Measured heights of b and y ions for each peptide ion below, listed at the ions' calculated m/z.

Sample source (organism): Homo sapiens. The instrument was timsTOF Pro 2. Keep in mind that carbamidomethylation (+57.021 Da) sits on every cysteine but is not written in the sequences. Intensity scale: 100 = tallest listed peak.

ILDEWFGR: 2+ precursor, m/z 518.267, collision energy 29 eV
227.1754 22 b2
232.1404 14 y2
342.2024 19 b3
379.2088 11 y3
565.2881 26 y4
657.3243 10 b5
694.3307 34 y5
809.3577 100 y6
922.4418 45 y7

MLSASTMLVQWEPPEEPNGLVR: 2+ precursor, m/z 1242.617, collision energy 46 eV
655.3886 81 y6
934.4736 42 b9
1062.5322 72 b10
1107.5793 100 y10
1236.6219 36 y11
1377.6542 72 b12

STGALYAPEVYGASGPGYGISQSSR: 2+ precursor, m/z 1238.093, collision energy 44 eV
430.2296 74 b5
477.2416 100 y4
564.2736 94 y5
593.2930 56 b6
664.3301 88 b7
734.3792 72 y7
890.4254 15 b9
989.4938 33 b10
1051.5167 51 y10
1108.5382 32 y11
1152.5571 28 b11
1323.6288 15 y14
1424.6692 14 b15